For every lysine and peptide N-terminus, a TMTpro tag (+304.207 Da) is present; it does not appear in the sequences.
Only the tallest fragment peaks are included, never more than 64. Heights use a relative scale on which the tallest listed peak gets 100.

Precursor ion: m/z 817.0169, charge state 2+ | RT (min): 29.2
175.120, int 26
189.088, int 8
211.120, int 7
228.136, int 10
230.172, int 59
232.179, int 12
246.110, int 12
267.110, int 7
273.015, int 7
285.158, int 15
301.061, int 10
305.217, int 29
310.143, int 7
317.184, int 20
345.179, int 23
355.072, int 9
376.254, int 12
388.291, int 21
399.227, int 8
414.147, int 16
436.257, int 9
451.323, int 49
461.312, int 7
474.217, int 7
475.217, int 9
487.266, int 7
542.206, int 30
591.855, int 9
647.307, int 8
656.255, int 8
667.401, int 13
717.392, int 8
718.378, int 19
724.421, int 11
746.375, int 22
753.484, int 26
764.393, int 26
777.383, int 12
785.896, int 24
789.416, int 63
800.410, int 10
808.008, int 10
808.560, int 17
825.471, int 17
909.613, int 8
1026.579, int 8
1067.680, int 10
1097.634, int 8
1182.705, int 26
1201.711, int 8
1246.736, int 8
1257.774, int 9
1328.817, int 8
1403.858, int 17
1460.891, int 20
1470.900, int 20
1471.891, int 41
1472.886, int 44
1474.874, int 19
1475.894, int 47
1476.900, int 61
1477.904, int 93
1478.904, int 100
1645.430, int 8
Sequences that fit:
#1 AKTGTDK - fairly confident, 90%
PTMs: only the fixed ones; Formula: C53[13C]21H128N12[15N]6O21; Precursor error: +10.1 ppm; Explained intensity: 17%; Bonds covered: 6 of 6; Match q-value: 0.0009; Protein match: Coactosin-like protein (Cotl1, Q9CQI6); Protein positions: 92-98; Taxon: Mus musculus; Observed mass: 1632.019 Da; Order taken from the database: none
Fragment ions: 451.323 -> y1, 667.401 -> y3, 724.421 -> y4, 825.471 -> y5, 1257.774 -> y6, 376.254 -> b1, 808.560 -> b2, 909.613 -> b3, 1067.680 -> b5, 1182.705 -> b6, 591.855 -> b6^2+, 808.008 -> prec-18^2+, 305.217 -> intact tag

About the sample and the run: Sample: Mus musculus. Sample conditions: run type: fraction series; material: hippocampus; fraction: 8. Digest: trypsin. Spectra were acquired by HCD fragmentation; the instrument was Orbitrap Exploris 480.